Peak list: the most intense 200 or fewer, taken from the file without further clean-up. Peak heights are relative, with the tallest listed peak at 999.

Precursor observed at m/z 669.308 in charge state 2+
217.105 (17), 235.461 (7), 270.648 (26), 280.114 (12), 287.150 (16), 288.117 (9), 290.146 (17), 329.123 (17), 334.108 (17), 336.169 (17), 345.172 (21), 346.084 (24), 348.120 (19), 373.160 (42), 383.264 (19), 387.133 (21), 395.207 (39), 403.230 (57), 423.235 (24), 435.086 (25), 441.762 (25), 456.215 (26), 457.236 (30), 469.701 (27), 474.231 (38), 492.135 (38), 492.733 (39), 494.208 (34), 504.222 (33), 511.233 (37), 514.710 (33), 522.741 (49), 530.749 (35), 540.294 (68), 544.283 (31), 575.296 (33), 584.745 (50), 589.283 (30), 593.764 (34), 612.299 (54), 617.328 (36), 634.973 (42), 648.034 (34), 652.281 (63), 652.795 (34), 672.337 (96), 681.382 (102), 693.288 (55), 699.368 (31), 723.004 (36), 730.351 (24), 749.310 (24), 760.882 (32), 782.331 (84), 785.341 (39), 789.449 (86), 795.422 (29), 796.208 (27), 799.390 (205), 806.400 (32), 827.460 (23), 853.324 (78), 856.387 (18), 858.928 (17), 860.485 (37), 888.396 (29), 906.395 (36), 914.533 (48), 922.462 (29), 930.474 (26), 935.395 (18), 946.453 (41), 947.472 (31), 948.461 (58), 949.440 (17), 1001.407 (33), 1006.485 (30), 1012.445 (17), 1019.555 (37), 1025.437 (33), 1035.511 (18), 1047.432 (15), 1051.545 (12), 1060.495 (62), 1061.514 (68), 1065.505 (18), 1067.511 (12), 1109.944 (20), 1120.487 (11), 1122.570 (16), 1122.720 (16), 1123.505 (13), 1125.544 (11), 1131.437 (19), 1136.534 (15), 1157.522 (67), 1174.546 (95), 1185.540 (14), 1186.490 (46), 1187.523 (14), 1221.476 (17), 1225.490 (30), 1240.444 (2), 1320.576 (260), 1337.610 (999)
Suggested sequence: YNNFQMHLDR, 90%
Chemical formula: C58H84N18O17S | Matched intensity: 35% | Bonds covered: 8 of 9
Interpreted peaks:
290.15  y2
336.17  y5^2
403.23  y3
530.75  y8^2
540.29  y4
799.39  y6
935.40  b7
946.45  y7
1060.50  y8
1157.52  y9-NH3
1174.55  y9
1337.61  precursor

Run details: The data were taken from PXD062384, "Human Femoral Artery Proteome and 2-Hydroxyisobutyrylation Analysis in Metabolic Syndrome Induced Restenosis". The sample was sourced from Homo sapiens. The protease here was trypsin. Data acquired on timsTOF Pro. Note that fragments of known charge are reported as if singly charged.